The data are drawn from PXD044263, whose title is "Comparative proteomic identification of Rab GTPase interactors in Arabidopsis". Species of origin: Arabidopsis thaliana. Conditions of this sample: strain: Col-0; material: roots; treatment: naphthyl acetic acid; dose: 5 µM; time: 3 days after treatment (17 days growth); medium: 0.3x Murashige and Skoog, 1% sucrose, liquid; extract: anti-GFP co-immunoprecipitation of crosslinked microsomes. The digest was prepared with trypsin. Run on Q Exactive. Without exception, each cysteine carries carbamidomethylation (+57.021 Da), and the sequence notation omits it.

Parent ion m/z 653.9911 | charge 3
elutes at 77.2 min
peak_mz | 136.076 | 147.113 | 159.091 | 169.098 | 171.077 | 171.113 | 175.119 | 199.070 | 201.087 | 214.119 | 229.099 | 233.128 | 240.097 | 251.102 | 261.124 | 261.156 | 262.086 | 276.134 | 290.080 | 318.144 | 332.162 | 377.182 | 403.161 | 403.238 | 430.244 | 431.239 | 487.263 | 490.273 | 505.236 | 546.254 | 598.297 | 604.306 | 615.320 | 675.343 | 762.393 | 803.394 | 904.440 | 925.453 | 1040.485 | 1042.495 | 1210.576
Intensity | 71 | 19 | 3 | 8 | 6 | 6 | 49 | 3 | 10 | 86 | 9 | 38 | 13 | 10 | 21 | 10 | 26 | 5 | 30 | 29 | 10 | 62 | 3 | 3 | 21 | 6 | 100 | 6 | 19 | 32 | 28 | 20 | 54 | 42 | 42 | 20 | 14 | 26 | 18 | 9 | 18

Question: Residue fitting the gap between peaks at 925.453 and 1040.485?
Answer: The residue matching the gap of 115.032 is aspartate (D), residue mass 115.027.

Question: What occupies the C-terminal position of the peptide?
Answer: R (arginine).

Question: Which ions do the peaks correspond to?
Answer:
- 175.12: y(1)
- 430.24: y(4)
- 487.26: y(5)
- 615.32: y(6)
- 762.39: y(7)
- 925.45: y(8)
- 1040.49: y(9)
- 1210.58: y(11)
- 214.12: b(2)
- 377.18: b(3)
- 490.27: b(4)
- 598.30: y(6)-NH3
- 171.11: int. GI
- 233.13: int. PY-CO
- 261.12: int. PY
- 276.13: int. FQ
- 318.14: int. PYG
- 546.25: int. PYGID
- 136.08: imm Y

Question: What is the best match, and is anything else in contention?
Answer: VNYLPYGIDYFQGPTGR [secure, 99%]

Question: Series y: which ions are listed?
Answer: y1, y4, y5, y6, y7, y8, y9 and y11.